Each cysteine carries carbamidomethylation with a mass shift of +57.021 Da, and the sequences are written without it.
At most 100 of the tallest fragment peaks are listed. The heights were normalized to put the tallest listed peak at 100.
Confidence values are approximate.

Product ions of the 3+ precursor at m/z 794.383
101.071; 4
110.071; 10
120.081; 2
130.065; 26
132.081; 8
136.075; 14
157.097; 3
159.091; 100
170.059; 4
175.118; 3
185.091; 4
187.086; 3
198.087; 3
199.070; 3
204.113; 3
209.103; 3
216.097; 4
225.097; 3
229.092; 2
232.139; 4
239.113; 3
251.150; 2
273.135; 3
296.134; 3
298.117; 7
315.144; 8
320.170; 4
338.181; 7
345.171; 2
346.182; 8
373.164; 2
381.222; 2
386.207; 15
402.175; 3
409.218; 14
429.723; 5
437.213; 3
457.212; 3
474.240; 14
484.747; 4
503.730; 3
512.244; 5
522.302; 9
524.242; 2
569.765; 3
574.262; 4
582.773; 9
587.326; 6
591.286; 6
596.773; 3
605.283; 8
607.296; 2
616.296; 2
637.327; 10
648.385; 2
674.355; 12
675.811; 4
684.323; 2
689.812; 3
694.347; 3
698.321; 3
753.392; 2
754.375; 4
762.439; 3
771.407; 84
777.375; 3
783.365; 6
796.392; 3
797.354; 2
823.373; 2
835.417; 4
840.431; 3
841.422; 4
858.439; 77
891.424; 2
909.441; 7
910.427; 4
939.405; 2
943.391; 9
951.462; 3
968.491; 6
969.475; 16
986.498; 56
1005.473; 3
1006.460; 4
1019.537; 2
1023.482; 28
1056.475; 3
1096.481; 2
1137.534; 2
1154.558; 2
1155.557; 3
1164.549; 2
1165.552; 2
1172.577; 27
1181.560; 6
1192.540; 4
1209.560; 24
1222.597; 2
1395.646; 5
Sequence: ISHAIDGTNNWWQSPSIQNGR
ID confidence: confident
Calculated monoisotopic mass: 2380.1309 Da
Precursor neutral mass: 2380.127 Da
Order taken from the database: I1-H3, T8-N9
Assignments: 175.118 -> y1 | 232.139 -> y2 | 346.182 -> y3 | 474.240 -> y4 | 587.326 -> y5 | 674.355 -> y6 | 771.407 -> y7 | 386.207 -> y7^2+ | 858.439 -> y8 | 429.723 -> y8^2+ | 986.498 -> y9 | 1172.577 -> y10 | 338.181 -> b3 | 409.218 -> b4 | 522.302 -> b5 | 637.327 -> b6 | 694.347 -> b7 | 909.441 -> b9 | 1023.482 -> b10 | 512.244 -> b10^2+ | 1209.560 -> b11 | 605.283 -> b11^2+ | 1395.646 -> b12 | 698.321 -> b12^2+ | 457.212 -> y4-NH3 | 753.392 -> y7-H2O | 754.375 -> y7-NH3 | 840.431 -> y8-H2O | 968.491 -> y9-H2O | 969.475 -> y9-NH3 | 484.747 -> y9-H2O^2+ | 1154.558 -> y10-H2O | 1155.557 -> y10-NH3 | 320.170 -> b3-H2O | 891.424 -> b9-H2O | 1005.473 -> b10-H2O | 1006.460 -> b10-NH3 | 503.730 -> b10-NH3^2+ | 1192.540 -> b11-NH3 | 596.773 -> b11-NH3^2+ | 689.812 -> b12-NH3^2+ | 797.354 -> b14-NH3^2+ | 381.222 -> a4 | 1181.560 -> a11 | 157.097 -> int SP-CO | 185.091 -> int SP | 198.087 -> int TN-H2O | 209.103 -> int HA | 216.097 -> int TN | 225.097 -> int SH | 229.092 -> int NN | 296.134 -> int SHA | 315.144 -> int WQ | 345.171 -> int WW-CO | 373.164 -> int WW | 402.175 -> int WQS | 437.213 -> int HAID | 101.071 -> Imm-Q | 110.071 -> Imm-H | 159.091 -> Imm-W

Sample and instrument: Sample species: Homo sapiens. Experimental condition: material: cultured cells; method: SILAC triplex (light, medium, heavy), Q Exactive HCD DDA; mixed cell types: embryonic stem cells, embryonic stem cell-derived MSC, bone marrow-derived MSC; extract: chromatin-bound protein fraction; fraction: 8. The data were collected using HCD fragmentation.